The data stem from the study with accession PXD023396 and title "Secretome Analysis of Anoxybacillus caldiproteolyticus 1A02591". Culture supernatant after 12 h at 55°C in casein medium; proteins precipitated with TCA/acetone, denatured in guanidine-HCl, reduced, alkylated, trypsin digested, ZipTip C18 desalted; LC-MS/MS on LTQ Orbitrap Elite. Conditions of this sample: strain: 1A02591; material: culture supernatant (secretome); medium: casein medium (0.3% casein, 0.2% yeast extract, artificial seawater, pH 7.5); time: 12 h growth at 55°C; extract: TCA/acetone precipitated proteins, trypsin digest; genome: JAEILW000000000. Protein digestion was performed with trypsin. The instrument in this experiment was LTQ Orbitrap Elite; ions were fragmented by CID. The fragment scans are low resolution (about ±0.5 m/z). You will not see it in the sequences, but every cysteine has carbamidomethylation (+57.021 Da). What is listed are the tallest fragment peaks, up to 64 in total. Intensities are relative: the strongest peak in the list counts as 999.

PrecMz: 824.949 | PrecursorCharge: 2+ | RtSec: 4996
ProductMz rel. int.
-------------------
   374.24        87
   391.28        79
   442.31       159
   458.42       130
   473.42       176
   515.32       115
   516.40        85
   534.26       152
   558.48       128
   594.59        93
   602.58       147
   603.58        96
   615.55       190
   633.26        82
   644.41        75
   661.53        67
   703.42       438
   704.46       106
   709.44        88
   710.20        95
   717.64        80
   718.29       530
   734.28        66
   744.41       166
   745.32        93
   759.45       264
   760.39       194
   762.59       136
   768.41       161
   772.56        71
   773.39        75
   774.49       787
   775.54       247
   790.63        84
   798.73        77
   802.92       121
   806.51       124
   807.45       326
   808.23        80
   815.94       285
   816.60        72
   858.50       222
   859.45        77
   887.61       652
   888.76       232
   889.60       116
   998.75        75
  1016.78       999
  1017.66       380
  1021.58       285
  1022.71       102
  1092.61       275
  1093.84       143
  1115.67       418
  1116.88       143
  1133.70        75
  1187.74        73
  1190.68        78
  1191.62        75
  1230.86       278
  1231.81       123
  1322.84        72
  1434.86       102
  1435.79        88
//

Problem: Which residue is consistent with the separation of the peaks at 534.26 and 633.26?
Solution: Difference 99.00, in line with valine (V) (residue mass 99.07).

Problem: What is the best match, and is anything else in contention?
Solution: {"LTGFDVEIATEVAKR": "99%"}

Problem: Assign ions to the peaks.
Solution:
- 1016.78: y9
- 774.49: y7
- 887.61: y8
- 718.29: y13++
- 703.42: y6
- 1115.67: y10
- 1017.66: y9 13C
- 815.94: parent-H2O++
- 1230.86: y11
- 775.54: y7 13C
- 888.76: y8 13C
- 473.42: y4
- 744.41: b7-H2O
- 768.41: y14++
- 534.26: b5
- 602.58: y5
- 762.59: b7
- 558.48: y10++
- 1231.81: y11 13C
- 704.46: y6 13C
- 1434.86: y13
- 745.32: b7-H2O 13C
- 1435.79: y13 13C
- 374.24: y3
- 633.26: b6
- 391.28: a4
- 998.75: y9-H2O

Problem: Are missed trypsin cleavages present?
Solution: The chain stayed uncut after K14, which makes 1.

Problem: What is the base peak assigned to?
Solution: The annotation at m/z 1016.78 is y9, which stands for the last 9 residues (EIATEVAKR), charge 1+.